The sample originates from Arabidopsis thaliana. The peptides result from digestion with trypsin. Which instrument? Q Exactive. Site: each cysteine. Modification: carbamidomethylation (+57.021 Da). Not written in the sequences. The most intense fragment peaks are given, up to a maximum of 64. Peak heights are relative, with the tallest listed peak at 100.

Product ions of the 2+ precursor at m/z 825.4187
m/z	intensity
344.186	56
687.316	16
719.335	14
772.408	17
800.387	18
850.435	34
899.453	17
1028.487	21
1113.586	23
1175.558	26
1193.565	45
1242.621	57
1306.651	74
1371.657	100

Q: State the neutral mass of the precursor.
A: It comes to 1648.823 Da, via (m/z − 1.00728) × 2.

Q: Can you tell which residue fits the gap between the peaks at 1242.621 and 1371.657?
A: Delta = 129.036; match: glutamate (E) (residue mass 129.043).

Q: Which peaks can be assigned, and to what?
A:
y7	850.435
y10	1193.565
y11	1306.651
b3	344.186
b6	687.316
b10	1113.586
b11	1242.621
b12	1371.657
y10-H2O	1175.558

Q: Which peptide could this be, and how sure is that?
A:
#1 TEILDDLNKAEEFL 99%

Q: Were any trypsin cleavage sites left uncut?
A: It contains 1, located after K9.